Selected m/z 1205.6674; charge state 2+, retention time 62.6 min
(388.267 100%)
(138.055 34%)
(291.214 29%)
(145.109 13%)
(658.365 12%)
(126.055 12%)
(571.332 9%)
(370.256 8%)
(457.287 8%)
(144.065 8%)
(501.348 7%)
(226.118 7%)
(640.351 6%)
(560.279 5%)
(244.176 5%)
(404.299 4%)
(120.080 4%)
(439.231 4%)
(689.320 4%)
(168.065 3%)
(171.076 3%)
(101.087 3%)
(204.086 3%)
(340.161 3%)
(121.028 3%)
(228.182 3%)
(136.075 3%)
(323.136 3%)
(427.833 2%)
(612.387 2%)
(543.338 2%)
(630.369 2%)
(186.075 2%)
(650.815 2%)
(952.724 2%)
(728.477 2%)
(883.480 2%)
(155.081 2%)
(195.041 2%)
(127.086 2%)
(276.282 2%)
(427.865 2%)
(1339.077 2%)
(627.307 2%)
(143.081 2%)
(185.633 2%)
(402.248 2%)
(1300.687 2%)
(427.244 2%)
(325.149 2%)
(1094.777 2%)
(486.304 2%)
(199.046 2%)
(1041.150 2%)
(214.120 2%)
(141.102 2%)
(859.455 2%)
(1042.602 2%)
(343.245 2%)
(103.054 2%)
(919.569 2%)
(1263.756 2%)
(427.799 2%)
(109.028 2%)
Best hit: [iTRAQ4plex]-VVNNSPQPQNVVFDVQIPK[iTRAQ4plex]
Chance of being right: 0.99
Other contenders: none found
Chemical formula: C103[13C]6H176N28[15N]2O31
Theoretical neutral mass: 2409.3260 Da
Error: -2.4 ppm
Matched intensity: 61%
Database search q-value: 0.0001
From protein: Inter-alpha-trypsin inhibitor heavy chain H2 (ITIH2, P19823)
Position in protein: 94-112
Organism: Homo sapiens
Peak identities:
mz,ion
120.080,immonium F
145.109,cleaved tag
214.120,internal-VN
226.118,internal-PQ
244.176,b1
291.214,y1
340.161,internal-PQN
343.245,b2
370.256,y2-H2O
388.267,y2
439.231,internal-PQNV
457.287,b3
501.348,y3
543.338,a4
571.332,b4
612.387,y4-NH3
630.369,a5
640.351,b5-H2O
658.365,b5
728.477,y5
883.480,b7

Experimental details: The sample material stems from Homo sapiens. Sample details: material: brain vessel tissue; groups in itraq mix: control and three intracranial aneurysm subgroups (pooled). Digested with trypsin. Mass spectrometer LTQ Orbitrap, fragmentation HCD.